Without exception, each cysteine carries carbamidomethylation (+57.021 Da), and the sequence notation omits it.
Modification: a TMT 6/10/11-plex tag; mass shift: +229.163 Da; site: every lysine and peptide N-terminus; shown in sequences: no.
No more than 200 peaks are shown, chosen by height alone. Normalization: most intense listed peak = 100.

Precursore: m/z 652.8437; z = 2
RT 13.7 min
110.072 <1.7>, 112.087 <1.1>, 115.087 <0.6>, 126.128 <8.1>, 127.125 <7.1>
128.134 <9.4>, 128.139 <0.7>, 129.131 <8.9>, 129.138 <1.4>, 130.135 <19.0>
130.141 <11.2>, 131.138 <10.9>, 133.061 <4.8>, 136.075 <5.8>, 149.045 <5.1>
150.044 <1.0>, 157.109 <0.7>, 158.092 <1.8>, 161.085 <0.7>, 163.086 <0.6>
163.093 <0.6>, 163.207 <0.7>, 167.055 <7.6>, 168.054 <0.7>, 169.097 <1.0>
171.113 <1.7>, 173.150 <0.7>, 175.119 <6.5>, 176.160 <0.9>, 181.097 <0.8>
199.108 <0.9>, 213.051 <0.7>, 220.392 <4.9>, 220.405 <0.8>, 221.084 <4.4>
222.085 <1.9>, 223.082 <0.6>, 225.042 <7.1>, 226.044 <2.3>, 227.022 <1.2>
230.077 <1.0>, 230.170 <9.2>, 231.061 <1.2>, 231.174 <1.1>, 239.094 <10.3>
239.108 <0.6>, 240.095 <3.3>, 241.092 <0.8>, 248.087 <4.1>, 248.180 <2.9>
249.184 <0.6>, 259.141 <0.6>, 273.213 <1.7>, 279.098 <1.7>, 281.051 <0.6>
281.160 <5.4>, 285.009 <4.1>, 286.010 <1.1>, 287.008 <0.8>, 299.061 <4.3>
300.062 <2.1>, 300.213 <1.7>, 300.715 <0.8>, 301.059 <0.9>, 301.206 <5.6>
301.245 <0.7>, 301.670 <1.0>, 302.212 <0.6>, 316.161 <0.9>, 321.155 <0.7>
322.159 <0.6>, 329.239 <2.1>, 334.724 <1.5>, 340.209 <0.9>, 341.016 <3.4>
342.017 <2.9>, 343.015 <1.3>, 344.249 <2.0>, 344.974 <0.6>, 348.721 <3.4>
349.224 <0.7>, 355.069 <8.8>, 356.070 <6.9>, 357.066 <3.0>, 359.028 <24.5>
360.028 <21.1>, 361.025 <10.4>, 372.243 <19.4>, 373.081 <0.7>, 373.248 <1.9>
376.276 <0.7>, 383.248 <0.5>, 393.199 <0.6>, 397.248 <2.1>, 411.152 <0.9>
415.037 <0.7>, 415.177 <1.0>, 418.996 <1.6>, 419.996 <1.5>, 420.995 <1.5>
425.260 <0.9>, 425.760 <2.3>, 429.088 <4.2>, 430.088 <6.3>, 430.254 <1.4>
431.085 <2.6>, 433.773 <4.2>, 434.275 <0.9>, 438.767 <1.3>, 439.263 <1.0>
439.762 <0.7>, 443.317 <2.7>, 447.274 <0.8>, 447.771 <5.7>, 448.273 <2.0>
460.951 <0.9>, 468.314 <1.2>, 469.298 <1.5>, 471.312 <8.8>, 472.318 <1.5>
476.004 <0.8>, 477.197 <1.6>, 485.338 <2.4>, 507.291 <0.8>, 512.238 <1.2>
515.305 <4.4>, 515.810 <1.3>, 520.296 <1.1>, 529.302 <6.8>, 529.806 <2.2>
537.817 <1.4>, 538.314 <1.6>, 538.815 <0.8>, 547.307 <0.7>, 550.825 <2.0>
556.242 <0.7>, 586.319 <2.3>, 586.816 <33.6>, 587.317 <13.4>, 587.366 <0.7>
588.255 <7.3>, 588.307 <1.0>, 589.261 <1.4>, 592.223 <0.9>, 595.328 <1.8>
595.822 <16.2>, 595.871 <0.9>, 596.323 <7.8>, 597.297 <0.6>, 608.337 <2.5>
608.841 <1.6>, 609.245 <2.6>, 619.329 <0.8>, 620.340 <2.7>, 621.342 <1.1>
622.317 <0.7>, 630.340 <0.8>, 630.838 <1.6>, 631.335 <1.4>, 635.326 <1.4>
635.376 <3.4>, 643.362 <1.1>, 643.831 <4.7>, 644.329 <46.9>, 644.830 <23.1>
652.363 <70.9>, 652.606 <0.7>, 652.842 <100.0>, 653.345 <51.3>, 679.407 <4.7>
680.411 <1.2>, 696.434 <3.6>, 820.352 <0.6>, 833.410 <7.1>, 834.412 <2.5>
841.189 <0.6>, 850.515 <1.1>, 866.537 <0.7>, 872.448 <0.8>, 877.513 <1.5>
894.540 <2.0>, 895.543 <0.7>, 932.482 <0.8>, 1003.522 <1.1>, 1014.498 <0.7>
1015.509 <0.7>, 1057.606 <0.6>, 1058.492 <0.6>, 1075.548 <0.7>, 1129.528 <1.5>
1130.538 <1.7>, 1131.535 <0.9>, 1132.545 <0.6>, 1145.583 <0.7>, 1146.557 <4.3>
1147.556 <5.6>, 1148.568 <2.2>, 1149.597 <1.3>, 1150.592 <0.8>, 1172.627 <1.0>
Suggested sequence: VRPNPTYDN
How sure: 99%
Elemental formula: C54[13C]4H90N15[15N]O18; Calculated monoisotopic mass: 1303.6724 Da; Precursor mass error: +0.4 ppm; Matched intensity: 49%; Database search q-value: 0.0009; From protein: Alcohol dehydrogenase (DQK91_04400, A0A6P1ZLB7); Protein positions: 83-91; Precursor neutral mass: 1303.673 Da; Specificity: one end was not made by the enzyme; Order taken from the database: P3-N4
Matched peaks:
112.09: imm R-NH3
126.13: reporter ion
127.13: reporter ion
128.13: reporter ion
128.14: reporter ion
129.13: reporter ion
129.14: reporter ion
130.14: reporter ion
130.14: reporter ion
131.14: reporter ion
133.06: y1
136.08: imm Y
230.08: y2-H2O
230.17: cleaved tag
231.06: y2-NH3
231.17: cleaved tag iso1
248.09: y2
301.25: a1
329.24: b1
340.21: b4-NH3^2+
348.72: b4^2+
349.22: b4^2+ iso1
397.25: b5^2+
411.15: y3
438.77: b6-H2O^2+
439.26: b6-NH3^2+
439.76: b6-NH3^2+ iso1
447.77: b6^2+
448.27: b6^2+ iso1
468.31: b2-NH3
477.20: int PTYD
485.34: b2
520.30: b7-H2O^2+
529.30: b7^2+
529.81: b7^2+ iso1
586.82: b8^2+
587.32: b8^2+ iso1
592.22: y5-NH3
609.25: y5
643.83: p-H2O^2+
644.33: p-NH3^2+
644.83: p-NH3^2+ iso1
652.84: p^2+
653.35: p^2+ iso1
679.41: b4-NH3
680.41: b4-NH3 iso1
696.43: b4
820.35: y7
866.54: a6
877.51: b6-NH3
894.54: b6
895.54: b6 iso1
1057.61: b7
1172.63: b8

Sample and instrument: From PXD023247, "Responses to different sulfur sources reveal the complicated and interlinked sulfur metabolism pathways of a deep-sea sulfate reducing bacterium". Species of origin: Oceanidesulfovibrio marinus. Experimental condition: run type: fraction series; strain: CS1; material: cells. Protein digestion was performed with trypsin. Fragment spectra were generated by HCD and measured on Q Exactive Plus.